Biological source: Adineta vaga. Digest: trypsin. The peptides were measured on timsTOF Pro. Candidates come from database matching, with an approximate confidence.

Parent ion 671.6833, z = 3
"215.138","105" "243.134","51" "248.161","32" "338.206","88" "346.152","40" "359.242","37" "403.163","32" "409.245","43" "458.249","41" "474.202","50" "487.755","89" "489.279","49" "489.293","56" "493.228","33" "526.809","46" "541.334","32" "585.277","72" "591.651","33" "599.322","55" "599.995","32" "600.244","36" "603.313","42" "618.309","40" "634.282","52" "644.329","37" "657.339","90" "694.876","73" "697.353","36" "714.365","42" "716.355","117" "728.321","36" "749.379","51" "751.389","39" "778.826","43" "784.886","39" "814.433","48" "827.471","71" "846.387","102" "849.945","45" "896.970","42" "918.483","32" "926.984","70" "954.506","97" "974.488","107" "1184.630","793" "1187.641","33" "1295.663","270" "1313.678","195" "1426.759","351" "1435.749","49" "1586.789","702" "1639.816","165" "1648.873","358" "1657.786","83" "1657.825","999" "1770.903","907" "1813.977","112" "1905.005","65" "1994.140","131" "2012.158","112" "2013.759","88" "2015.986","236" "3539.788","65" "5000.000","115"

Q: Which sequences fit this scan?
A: EILAC(cam)IEPIKENDEAIR
Confidence in the match: 99%
Not ruled out: -

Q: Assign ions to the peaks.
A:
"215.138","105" [a2] "243.134","51" [b2] "248.161","32" [?] "338.206","88" [b3-H2O] "346.152","40" [?] "359.242","37" [y3] "403.163","32" [int C(cam)IE] "409.245","43" [b4-H2O] "458.249","41" [?] "474.202","50" [int AC(cam)IE] "487.755","89" [y8++] "489.279","49" [?] "489.293","56" [?] "493.228","33" [?] "526.809","46" [?] "541.334","32" [?] "585.277","72" [?] "591.651","33" [?] "599.322","55" [?] "599.995","32" [?] "600.244","36" [?] "603.313","42" [y5] "618.309","40" [?] "634.282","52" [?] "644.329","37" [?] "657.339","90" [y11++] "694.876","73" [?] "697.353","36" [b12-NH3++] "714.365","42" [?] "716.355","117" [?] "728.321","36" [?] "749.379","51" [?] "751.389","39" [?] "778.826","43" [?] "784.886","39" [y13-H2O++] "814.433","48" [?] "827.471","71" [?] "846.387","102" [y7] "849.945","45" [?] "896.970","42" [?] "918.483","32" [?] "926.984","70" [?] "954.506","97" [?] "974.488","107" [y8] "1184.630","793" [y10] "1187.641","33" [?] "1295.663","270" [y11-H2O] "1313.678","195" [y11] "1426.759","351" [y12] "1435.749","49" [?] "1586.789","702" [y13] "1639.816","165" [y14-H2O] "1648.873","358" [?] "1657.786","83" [?] "1657.825","999" [y14] "1770.903","907" [y15] "1813.977","112" [?] "1905.005","65" [?] "1994.140","131" [?] "2012.158","112" [?] "2013.759","88" [?] "2015.986","236" [?] "3539.788","65" [?] "5000.000","115" [?]

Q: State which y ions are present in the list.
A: y3, y5, y7, y8, y10, y11, y12, y13, y14 and y15.

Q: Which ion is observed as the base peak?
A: Identity of m/z 1657.825: y14 - the last 14 residues (ACIEPIKENDEAIR), charge 1+.

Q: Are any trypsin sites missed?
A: 1, located after K10.

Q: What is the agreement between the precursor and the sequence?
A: Taking 671.6822 as the calculated m/z, the error equals +1.6 ppm.